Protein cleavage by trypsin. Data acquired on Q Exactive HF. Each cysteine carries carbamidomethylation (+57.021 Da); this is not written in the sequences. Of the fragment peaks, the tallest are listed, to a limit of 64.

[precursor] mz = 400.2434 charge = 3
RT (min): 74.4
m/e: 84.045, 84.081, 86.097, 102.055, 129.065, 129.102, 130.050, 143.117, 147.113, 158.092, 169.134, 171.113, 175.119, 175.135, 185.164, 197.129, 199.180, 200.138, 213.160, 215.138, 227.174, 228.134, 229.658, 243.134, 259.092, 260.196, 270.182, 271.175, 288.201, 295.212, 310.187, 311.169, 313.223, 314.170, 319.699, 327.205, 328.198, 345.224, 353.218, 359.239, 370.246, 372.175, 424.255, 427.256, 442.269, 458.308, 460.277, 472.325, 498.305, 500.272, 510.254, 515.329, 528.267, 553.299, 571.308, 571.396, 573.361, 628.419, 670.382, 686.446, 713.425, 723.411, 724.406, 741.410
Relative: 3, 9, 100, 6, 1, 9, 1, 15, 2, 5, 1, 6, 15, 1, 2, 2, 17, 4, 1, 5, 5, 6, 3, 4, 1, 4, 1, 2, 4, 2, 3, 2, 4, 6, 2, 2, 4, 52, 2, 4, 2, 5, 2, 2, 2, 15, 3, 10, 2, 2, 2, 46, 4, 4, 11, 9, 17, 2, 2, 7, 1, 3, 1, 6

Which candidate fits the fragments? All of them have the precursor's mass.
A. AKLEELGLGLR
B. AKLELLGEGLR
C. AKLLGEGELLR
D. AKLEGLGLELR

Best fit: A

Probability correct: 99%
Annotation:
y_1	175.12
y_2	288.20
y_3	345.22
y_4	458.31
y_4(2+)	229.66
y_5	515.33
b_2	200.14
b_3	313.22
b_4	442.27
b_5	571.31
b_7	741.41
y_1-17	158.09
y_2-17	271.18
y_3-17	328.20
y_5-17	498.31
b_3-18	295.21
b_4-18	424.26
b_5-18	553.30
int(LG-28)	143.12
int(LG)	171.11
int(LE-28)	215.14
int(GLG)	228.13
int(LE)	243.13
int(EE)	259.09
int(LEE)	372.18
int(KLEE)	500.27
E-18 immonium	84.05
K-17 immonium	84.08
L/I immonium	86.10
E immonium	102.06